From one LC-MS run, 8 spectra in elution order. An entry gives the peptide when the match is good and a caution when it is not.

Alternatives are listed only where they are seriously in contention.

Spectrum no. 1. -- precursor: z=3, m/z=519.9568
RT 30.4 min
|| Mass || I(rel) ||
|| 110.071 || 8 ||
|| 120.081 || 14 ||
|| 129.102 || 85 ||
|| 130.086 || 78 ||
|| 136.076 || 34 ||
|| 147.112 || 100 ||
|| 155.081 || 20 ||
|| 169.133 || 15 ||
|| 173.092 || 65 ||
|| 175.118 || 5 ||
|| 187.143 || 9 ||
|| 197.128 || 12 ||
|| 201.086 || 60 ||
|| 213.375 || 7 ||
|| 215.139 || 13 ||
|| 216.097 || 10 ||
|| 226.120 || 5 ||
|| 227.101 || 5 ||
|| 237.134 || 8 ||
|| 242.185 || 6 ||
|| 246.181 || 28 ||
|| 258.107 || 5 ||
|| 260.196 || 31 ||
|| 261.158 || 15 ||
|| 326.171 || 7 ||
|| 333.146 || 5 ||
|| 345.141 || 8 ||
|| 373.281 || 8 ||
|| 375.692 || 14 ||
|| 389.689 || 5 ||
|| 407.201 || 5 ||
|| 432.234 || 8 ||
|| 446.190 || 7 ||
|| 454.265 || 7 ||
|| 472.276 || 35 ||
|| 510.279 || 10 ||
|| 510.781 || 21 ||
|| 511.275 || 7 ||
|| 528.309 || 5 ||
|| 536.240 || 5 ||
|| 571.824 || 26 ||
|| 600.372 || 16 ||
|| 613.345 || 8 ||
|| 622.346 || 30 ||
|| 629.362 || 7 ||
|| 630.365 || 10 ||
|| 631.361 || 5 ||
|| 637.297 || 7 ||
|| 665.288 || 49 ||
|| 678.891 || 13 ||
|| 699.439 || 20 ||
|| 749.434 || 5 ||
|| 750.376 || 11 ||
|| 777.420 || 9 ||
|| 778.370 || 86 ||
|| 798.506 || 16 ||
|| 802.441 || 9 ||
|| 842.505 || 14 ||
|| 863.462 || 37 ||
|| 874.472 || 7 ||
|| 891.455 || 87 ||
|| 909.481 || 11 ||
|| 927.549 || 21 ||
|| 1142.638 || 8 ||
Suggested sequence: AEITSQEVVKPEVK picked at isotope +1
Confidence: 0.99
Ion assignments: 147.11 (y1+); 129.10 (y1-H2O+); 130.09 (y1-NH3+); 173.09 (a2+); 201.09 (b2+); 472.28 (y4+); 622.35 (y11++); 246.18 (y2+); 571.82 (y10++); 927.55 (y8+); 699.44 (y6+); 600.37 (y5+); 798.51 (y7+); 215.14 (IT internal); 678.89 (y12++); 197.13 (IT-H2O internal); 216.10 (SQ internal); 187.14 (IT-CO internal); 1142.64 (y10+); 613.35 (y11-H2O++); 345.14 (SQE internal); 446.19 (TSQE internal); 454.27 (y4-H2O+); 326.17 (PEV internal); 528.31 (y9++); 227.10 (PE internal); 258.11 (QE internal)

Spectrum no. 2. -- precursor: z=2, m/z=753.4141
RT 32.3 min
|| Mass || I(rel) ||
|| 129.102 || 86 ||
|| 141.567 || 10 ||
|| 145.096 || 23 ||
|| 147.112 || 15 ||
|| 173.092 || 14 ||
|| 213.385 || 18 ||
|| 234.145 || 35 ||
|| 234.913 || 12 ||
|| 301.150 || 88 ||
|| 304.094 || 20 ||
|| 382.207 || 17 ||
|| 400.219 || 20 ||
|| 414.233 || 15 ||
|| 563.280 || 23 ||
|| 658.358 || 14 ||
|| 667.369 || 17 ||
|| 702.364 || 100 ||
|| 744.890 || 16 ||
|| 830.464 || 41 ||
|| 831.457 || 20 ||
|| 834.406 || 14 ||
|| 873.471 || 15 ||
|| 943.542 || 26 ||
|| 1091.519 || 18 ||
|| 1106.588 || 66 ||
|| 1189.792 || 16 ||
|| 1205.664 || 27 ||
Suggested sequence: TAQVYLKPEE[+14.0157]VSK
Confidence: 0.45
Other candidates: TAQVYLKPE[+14.0157]EVSK 0.45
Ion assignments, taking the likeliest candidate: 702.36 (y6+); 301.15 (b3+); 129.10 (y1-H2O+); 1106.59 (y9+); 830.46 (y7+); 234.15 (y2+); 1205.66 (y10+); 943.54 (y8+); 563.28 (b5+); 145.10 (a2+); 400.22 (b4+); 382.21 (b4-H2O+); 667.37 (y11++); 744.89 (precursor-NH3++); 147.11 (y1+); 173.09 (b2+); 658.36 (b6-H2O+)

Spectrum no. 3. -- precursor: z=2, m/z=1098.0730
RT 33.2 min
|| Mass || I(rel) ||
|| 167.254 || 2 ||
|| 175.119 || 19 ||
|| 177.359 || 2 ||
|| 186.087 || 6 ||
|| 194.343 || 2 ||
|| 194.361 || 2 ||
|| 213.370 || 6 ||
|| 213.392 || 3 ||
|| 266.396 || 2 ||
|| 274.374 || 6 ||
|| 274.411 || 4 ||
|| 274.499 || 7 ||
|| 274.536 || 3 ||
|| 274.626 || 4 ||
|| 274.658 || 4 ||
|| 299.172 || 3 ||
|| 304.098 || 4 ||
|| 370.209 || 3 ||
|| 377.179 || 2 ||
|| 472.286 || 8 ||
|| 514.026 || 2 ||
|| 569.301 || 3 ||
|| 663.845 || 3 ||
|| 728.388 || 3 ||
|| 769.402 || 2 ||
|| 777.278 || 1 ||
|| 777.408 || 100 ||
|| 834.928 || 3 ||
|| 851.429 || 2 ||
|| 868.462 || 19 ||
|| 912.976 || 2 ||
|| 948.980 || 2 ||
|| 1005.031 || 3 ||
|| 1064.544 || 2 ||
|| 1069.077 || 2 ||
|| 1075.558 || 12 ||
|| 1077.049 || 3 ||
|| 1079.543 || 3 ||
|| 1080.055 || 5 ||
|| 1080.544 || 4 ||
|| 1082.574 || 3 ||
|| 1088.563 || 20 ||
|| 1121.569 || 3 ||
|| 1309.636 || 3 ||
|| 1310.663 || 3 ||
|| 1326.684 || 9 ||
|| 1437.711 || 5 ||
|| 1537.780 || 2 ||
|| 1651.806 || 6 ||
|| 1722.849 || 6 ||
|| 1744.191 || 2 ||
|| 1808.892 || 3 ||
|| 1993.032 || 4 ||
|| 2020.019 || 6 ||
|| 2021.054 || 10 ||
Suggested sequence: GQIAGVDVQSTGGRPGQNPTVR picked at isotope +1
Confidence: 0.90
Ion assignments: 777.41 (y15++); 1088.56 (precursor-H2O++); 175.12 (y1+); 868.46 (b9+); 1326.68 (b14+); 472.29 (y4+); 1651.81 (y16-NH3+); 186.09 (b2+); 2020.02 (b21+); 1722.85 (b18+); 1437.71 (y14-NH3+); 299.17 (b3+); 1309.64 (b14-NH3+); 370.21 (b4+); 569.30 (y5-NH3+); 1121.57 (y11-NH3+); 663.85 (b14++); 834.93 (y16++); 1005.03 (y20++); 912.98 (y18++); 1064.54 (y10-NH3+); 851.43 (b9-NH3+); 1069.08 (y21++)

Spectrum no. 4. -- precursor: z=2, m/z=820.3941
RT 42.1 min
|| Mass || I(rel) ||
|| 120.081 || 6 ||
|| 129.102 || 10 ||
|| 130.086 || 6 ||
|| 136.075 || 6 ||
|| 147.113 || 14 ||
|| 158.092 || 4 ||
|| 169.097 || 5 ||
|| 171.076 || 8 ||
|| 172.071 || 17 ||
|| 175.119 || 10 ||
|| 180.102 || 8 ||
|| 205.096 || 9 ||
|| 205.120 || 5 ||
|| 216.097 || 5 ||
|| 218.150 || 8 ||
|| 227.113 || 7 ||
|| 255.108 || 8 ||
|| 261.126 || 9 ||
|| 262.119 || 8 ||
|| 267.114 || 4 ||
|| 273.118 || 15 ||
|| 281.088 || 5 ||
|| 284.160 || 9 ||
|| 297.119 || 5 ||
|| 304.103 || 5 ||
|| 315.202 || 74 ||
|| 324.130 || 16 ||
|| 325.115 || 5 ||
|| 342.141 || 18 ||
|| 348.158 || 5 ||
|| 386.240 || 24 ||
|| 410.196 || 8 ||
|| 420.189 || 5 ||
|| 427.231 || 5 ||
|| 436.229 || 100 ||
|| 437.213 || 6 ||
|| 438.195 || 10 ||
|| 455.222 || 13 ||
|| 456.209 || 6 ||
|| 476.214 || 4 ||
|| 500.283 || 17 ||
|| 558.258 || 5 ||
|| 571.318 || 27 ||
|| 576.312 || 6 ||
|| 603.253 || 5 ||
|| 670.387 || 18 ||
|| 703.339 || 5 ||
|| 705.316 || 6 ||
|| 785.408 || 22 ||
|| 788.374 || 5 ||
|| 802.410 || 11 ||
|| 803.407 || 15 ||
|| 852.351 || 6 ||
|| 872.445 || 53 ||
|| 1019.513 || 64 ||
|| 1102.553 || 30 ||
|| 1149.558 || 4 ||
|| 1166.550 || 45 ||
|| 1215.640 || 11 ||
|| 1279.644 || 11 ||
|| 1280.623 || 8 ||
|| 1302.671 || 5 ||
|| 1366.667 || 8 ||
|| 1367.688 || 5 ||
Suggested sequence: GNTSLM[+15.9949]FSDVANAPAK picked at isotope +1
Confidence: 0.99
Ion assignments: 315.20 (y3+); 1019.51 (y10+); 872.45 (y9+); 1166.55 (y11+); 1102.55 (y11-CH4SO+); 571.32 (y6+); 386.24 (y4+); 785.41 (y8+); 342.14 (b4-H2O+); 670.39 (y7+); 172.07 (b2+); 500.28 (y5+); 273.12 (b3+); 147.11 (y1+); 455.22 (b5-H2O+); 1215.64 (y12-CH4SO+); 1279.64 (y12+); 129.10 (y1-H2O+); 261.13 (LM[+15.9949] internal); 255.11 (b3-H2O+); 218.15 (y2+); 1366.67 (y13+); 130.09 (y1-NH3+); 456.21 (b5-NH3+); 120.08 (imm(F)); 703.34 (b7-CH4SO+); 348.16 (SLM[+15.9949] internal); 1302.67 (y13-CH4SO+); 216.10 (NT internal); 169.10 (AP internal)

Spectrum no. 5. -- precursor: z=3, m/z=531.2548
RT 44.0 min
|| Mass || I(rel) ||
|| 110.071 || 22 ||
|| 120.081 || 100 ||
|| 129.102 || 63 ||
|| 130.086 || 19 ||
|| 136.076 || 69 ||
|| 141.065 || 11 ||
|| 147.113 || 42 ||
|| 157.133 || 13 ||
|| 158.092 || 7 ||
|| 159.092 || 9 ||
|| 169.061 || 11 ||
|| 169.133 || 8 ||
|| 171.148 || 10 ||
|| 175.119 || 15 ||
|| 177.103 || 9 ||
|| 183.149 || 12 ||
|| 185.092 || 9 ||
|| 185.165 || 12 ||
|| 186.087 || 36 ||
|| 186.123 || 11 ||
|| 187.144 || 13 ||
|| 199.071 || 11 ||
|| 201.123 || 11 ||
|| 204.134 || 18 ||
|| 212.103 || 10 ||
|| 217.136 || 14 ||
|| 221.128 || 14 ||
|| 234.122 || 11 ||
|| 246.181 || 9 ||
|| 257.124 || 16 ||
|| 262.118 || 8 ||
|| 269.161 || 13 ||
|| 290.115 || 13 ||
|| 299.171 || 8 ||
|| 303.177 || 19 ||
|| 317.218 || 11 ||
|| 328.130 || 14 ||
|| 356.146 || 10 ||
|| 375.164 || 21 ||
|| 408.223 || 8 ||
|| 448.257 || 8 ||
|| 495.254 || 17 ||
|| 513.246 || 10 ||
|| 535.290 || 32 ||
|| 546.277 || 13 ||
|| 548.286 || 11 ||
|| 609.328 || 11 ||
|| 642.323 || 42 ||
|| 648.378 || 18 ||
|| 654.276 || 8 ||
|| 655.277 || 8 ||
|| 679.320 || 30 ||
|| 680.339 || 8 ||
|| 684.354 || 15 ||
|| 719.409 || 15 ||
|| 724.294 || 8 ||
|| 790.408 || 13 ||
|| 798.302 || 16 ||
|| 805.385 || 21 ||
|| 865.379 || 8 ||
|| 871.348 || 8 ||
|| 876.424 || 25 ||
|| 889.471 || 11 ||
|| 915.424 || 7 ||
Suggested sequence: SPNPEESEALSMAVK picked at isotope +3
Confidence: 0.50
Other candidates: SPN[+0.9840]PEESEALSMAVK picked at isotope +2 0.35
Ion assignments, taking the likeliest candidate: 129.10 (y1-H2O+); 147.11 (y1+); 535.29 (y5+); 130.09 (y1-NH3+); 648.38 (y6+); 719.41 (y7+); 317.22 (y3+); 185.09 (b2+); 246.18 (y2+); 655.28 (b6+ isotope); 654.28 (b6+); 448.26 (y4+)

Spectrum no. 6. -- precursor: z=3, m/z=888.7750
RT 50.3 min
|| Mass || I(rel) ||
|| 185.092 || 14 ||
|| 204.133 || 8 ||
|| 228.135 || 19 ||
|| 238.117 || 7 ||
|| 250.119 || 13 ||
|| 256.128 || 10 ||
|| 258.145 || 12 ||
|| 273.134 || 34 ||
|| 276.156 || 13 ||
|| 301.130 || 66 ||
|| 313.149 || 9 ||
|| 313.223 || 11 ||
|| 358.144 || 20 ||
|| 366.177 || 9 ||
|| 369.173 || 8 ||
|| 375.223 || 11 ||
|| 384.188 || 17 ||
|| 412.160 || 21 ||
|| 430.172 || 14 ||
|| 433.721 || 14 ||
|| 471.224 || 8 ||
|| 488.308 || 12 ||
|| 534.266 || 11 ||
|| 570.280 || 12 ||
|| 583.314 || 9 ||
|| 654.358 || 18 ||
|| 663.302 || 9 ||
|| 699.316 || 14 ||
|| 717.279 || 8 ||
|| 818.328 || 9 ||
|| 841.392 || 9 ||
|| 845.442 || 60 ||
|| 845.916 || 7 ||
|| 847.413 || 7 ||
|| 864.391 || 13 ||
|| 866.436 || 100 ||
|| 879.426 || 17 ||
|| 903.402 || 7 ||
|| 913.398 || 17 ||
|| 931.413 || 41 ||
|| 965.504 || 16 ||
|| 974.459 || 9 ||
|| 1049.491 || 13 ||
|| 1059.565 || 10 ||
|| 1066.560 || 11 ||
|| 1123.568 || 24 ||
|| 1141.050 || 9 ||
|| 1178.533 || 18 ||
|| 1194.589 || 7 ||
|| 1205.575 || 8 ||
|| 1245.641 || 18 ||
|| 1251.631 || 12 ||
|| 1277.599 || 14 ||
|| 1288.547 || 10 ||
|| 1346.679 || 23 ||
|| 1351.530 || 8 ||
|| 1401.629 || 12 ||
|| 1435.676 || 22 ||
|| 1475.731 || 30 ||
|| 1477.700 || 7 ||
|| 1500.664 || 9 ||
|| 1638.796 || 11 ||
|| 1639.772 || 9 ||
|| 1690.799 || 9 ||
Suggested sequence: SPAGAWQ[+0.9840]FKPVGDAGAGTVPDAHIEGK
Confidence: 0.90
Ion assignments: 866.44 (y8+); 1123.57 (y11+); 228.14 (a3+); 654.36 (y6+); 384.19 (b5+); 965.50 (y9+); 699.32 (b7+); 185.09 (b2+); 433.72 (y8++); 258.15 (GTV internal); 1251.63 (y13+); 534.27 (PDAHI internal); 1066.56 (y10+); 256.13 (b3+); 841.39 (b18-H2O++); 583.31 (y5+); 663.30 (b13-NH3++); 974.46 (b9+); 1141.05 (y22++); 313.15 (b4+); 366.18 (b5-H2O+); 369.17 (PVGD internal); 204.13 (y2+); 238.12 (b3-H2O+); 845.92 (y18++); 1194.59 (y12+); 1477.70 (y16-NH3+)

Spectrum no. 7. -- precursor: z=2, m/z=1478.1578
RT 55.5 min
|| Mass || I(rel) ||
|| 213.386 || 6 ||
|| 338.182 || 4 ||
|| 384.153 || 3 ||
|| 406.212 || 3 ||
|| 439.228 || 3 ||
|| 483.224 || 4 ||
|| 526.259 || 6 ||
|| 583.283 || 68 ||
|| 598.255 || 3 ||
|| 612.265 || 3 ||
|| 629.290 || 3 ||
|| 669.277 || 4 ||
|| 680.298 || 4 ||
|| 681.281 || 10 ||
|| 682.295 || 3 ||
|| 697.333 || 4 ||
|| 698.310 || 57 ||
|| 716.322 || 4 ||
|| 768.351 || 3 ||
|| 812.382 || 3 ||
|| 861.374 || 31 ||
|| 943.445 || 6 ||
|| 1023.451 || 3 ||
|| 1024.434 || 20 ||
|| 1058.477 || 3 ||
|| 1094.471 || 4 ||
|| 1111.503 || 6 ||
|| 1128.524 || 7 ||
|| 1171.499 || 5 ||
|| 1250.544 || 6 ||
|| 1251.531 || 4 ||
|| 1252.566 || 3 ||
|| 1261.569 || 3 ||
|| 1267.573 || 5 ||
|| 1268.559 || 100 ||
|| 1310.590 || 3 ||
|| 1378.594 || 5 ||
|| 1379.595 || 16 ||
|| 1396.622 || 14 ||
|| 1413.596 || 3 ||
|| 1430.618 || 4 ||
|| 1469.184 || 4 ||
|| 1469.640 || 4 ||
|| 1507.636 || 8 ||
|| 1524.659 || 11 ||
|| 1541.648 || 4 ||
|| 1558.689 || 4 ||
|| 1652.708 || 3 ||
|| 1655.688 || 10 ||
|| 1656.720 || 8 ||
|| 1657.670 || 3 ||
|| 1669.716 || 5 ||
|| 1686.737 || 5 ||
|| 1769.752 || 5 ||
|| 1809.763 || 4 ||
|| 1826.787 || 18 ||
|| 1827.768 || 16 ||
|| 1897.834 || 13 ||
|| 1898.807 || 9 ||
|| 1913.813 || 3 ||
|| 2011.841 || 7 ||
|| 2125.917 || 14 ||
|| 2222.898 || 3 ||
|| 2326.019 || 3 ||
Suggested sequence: IGSGAENSINNAGNMQQPFYYN[+0.9840]GSTYR picked at isotope +1
Confidence: 0.90
Ion assignments: 1268.56 (y10+); 583.28 (y5+); 698.31 (y6+); 861.37 (y7+); 1024.43 (y8+); 1826.79 (y15+); 1379.60 (y11-NH3+); 2125.92 (y18+); 1396.62 (y11+); 1897.83 (y16+); 1524.66 (y12+); 1655.69 (y13+); 681.28 (y6-NH3+); 1507.64 (y12-NH3+); 2011.84 (y17+); 1128.52 (b12+); 526.26 (y4+); 1111.50 (b12-NH3+); 943.45 (b10+); 1250.54 (y10-H2O+); 1171.50 (y9+); 1686.74 (b17+); 1669.72 (b17-NH3+); 1769.75 (y14+); 1378.59 (y11-H2O+); 338.18 (y2+); 1430.62 (b15+); 1541.65 (b16-NH3+); 716.32 (b8+); 1251.53 (y10-NH3+); 680.30 (y6-H2O+); 1558.69 (b16+); 1809.76 (y15-NH3+); 439.23 (y3+); 2326.02 (y20+); 1413.60 (b15-NH3+); 629.29 (b7+); 612.27 (b7-NH3+); 812.38 (b9-NH3+); 1913.81 (b19-NH3+)

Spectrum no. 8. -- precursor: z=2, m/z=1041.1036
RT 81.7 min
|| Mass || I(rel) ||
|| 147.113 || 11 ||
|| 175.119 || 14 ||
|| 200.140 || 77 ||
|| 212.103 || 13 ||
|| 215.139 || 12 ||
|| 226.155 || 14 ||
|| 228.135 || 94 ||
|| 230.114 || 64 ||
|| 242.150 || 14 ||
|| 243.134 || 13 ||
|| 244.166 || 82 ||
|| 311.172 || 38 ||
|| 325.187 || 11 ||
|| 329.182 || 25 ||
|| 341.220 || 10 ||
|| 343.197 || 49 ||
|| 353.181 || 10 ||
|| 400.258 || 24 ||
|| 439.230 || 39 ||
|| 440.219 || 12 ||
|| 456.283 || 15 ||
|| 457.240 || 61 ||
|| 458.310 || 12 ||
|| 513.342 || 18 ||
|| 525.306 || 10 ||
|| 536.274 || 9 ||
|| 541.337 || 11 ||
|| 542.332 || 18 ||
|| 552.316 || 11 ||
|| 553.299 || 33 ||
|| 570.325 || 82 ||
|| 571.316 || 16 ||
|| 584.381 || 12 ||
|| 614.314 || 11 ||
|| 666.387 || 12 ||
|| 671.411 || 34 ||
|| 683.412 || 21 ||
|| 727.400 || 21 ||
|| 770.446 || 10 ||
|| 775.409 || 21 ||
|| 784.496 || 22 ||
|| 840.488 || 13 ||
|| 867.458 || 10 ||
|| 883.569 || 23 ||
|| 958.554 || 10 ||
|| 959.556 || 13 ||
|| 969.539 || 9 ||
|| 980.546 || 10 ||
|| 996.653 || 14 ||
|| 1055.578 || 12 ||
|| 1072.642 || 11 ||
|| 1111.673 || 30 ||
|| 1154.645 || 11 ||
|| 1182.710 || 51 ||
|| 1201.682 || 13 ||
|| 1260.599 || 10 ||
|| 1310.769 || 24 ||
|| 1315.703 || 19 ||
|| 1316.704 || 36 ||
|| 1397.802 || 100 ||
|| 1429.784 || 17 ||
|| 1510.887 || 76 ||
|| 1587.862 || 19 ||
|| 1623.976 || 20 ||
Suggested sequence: NITQIISQADIVISALGVPK picked at isotope +1
Confidence: 0.99
Ion assignments: 1397.80 (y14+); 228.14 (b2+); 244.17 (y2+); 570.33 (b5+); 200.14 (a2+); 1510.89 (y15+); 230.11 (TQ internal); 457.24 (b4+); 1182.71 (y12+); 343.20 (ITQ internal); 439.23 (b4-H2O+); 311.17 (b3-H2O+); 671.41 (y7+); 553.30 (b5-NH3+); 1111.67 (y11+); 329.18 (b3+); 1310.77 (y13+); 400.26 (y4+); 883.57 (y9+); 784.50 (y8+); 683.41 (b6+); 1623.98 (y16+); 542.33 (a5+); 513.34 (y5+); 456.28 (ITQI internal); 996.65 (y10+); 242.15 (QI internal); 226.16 (y2-H2O+); 212.10 (TQ-H2O internal); 440.22 (b4-NH3+); 666.39 (b6-NH3+); 215.14 (IT internal); 584.38 (y6+); 147.11 (y1+); 325.19 (ITQ-H2O internal); 552.32 (b5-H2O+); 770.45 (b7+); 341.22 (ALGV internal); 969.54 (b9+)

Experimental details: The analysed material came from Maribacter sp. MAR_2009_72. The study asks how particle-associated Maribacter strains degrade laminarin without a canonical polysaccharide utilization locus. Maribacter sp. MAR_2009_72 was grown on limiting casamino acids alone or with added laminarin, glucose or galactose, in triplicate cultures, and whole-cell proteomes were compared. Experimental condition: strain: MAR_2009_72 (DSM 29384); material: cells; medium: HaHa_100V with 0.3 g/L casamino acids; treatment: galactose; dose: 2 g/L; time: harvest at OD600 0.25. The protein sample was treated with trypsin for digestion. The spectra come from Q Exactive HF, and fragmentation was by HCD.